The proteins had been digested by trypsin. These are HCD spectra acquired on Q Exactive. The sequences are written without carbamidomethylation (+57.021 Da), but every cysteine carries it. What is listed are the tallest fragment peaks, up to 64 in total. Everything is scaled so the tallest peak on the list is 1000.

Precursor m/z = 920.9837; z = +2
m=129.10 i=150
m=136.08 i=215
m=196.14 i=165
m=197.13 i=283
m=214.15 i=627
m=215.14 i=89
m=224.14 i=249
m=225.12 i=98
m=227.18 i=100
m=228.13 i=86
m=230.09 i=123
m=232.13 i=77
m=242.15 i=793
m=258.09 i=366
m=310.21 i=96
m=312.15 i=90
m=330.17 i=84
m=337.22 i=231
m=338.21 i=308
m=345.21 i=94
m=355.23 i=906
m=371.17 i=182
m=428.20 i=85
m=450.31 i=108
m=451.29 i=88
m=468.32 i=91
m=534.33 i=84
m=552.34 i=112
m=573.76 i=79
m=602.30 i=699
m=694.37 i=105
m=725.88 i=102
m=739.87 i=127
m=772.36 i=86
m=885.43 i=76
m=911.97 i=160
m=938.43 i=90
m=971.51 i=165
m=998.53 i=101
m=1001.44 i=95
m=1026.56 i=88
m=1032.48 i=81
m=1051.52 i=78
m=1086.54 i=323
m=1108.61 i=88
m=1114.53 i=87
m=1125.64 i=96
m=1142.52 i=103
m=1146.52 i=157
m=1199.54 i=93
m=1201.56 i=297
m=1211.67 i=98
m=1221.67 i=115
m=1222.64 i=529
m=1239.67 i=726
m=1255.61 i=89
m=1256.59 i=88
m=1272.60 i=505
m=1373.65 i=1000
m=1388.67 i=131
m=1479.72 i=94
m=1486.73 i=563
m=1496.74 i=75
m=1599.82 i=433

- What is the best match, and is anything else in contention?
  QLLLTADDRVNPCIGGV - confident, 99%

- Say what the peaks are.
  232.13: y3, 345.21: y4, 602.30: y6, 971.51: y9, 1086.54: y10, 1201.56: y11, 1272.60: y12, 1373.65: y13, 1486.73: y14, 1599.82: y15, 242.15: b2, 355.23: b3, 468.32: b4, 1026.56: b9, 1239.67: b11, 1496.74: b13, 224.14: b2-H2O, 225.12: b2-NH3, 337.22: b3-H2O, 338.21: b3-NH3, 450.31: b4-H2O, 451.29: b4-NH3, 552.34: b5-NH3, 1108.61: b10-NH3, 1221.67: b11-H2O, 1222.64: b11-NH3, 1479.72: b13-NH3, 739.87: b13-H2O^2, 214.15: a2, 1211.67: a11, 911.97: precursor-H2O^2, 197.13: internal LT-H2O, 215.14: internal LT, 227.18: internal LL, 228.13: internal IGG, 230.09: internal PC-CO, 258.09: internal PC, 371.17: internal PCI, 428.20: internal PCIG

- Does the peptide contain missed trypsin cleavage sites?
  1 missed: after R9.